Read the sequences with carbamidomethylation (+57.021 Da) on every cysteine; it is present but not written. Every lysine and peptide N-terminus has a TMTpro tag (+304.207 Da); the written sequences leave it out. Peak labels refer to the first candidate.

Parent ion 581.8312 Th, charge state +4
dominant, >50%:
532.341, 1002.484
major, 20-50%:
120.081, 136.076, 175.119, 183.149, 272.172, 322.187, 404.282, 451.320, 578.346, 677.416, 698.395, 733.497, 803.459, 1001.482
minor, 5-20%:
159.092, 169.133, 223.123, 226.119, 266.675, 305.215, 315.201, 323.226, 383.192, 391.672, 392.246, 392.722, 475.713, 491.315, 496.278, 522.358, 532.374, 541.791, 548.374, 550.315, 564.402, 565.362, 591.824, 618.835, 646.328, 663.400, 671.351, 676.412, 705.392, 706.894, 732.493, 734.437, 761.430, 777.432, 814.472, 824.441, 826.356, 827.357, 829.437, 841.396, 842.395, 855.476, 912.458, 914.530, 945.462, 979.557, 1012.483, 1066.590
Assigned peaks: y(1)+ 451.320; y(3)+ 677.416; y(4)+ 814.472; y(6)++ 541.791; y(10)++ 761.430; b(1)+ 392.246; b(2)+ 491.315; b(3)+ 578.346; b(5)+ 803.459; cleaved tag 305.215
Best hit: SVSPQLNLVHMHPEK - confident, 99%
Molecular formula: C91[13C]14H172N24[15N]4O28S | Calculated mass: 2323.2968 Da | Error: -0.5 ppm | Matched intensity: 19% | Bonds covered: 8 of 14 | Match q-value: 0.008 | From protein: Protein unc-80 homolog (Unc80, Q8BLN6) | Species: Mus musculus | Order not fixed by the main ion series: P4-Q5, L6-V9, H10-M11, P13-E14

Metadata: Organism of origin: Mus musculus. Experimental condition: extract: streptavidin-enriched biotinylated proteins; fraction: fraction 9. The digesting enzyme was trypsin. Precursors were fragmented using HCD.